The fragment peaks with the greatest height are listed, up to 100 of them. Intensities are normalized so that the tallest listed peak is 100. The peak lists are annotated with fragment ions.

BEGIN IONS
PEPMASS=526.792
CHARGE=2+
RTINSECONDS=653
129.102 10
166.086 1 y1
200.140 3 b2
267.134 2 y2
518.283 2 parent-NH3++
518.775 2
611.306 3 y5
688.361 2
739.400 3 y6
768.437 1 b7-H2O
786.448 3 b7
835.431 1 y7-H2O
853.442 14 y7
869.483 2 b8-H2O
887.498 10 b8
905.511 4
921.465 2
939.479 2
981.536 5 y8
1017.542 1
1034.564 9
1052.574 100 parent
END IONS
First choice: AKNKSKETF
Match confidence: 99%
Intensity explained: 83%
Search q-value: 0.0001
Taxon: Homo sapiens
Residues the ladder does not order: S5-E7

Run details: In terms of species, the sample is from Homo sapiens. Conditions of this sample: material: primary tumor tissue (colon); clinical group: colorectal adenocarcinoma; extract: HLA class I peptides (W6/32 immunoprecipitation). Digestion enzyme: none used. Note that the instrument was Orbitrap Ascend.